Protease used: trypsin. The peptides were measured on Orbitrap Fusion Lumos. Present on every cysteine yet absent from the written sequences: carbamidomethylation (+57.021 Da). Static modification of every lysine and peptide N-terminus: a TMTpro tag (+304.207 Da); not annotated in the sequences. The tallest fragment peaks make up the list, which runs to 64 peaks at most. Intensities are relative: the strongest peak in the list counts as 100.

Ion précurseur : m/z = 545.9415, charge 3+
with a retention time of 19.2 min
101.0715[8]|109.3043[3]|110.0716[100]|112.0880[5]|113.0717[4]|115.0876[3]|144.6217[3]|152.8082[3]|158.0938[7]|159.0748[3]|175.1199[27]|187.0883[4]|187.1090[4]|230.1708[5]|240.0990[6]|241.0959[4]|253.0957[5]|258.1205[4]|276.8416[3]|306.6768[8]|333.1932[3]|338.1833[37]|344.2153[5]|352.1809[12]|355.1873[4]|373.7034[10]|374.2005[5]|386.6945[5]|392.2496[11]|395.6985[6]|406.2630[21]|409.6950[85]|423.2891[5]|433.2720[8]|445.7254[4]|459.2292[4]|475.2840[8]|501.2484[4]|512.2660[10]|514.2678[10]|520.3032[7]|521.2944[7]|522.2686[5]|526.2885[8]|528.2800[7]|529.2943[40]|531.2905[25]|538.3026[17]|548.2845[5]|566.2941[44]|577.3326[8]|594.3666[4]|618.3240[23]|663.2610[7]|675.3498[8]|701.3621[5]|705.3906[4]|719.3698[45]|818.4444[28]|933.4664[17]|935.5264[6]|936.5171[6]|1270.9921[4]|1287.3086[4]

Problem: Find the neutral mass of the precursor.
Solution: The neutral mass is 1634.803 Da, from (m/z − 1.00728) × 3.

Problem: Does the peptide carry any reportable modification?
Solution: Nope.

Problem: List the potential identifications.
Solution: {"TCHDVTSPTGTR": "confident"}

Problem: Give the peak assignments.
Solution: immonium H (110.0716); b4++ (409.6950); y7 (719.3698); b2 (566.2941); y8 (818.4444); y1 (175.1199); y5 (531.2905); y6 (618.3240); b1 (406.2630); a2 (538.3026); y9 (933.4664); b3++ (352.1809); y5-NH3 (514.2678); y1-NH3 (158.0938); y7-H2O (701.3621); internal HD (253.0957); immonium R-NH3 (112.0880); b2-H2O (548.2845); b5++ (459.2292); y3 (333.1932)

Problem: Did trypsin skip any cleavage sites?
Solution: Zero.

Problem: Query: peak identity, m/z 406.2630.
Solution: The ion observed at m/z 406.2630 is b1. It represents the first residue (T), charge 1+.

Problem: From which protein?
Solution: Thrombospondin type-1 domain-containing protein 7A (Thsd7a, Q69ZU6), residues 364 to 375.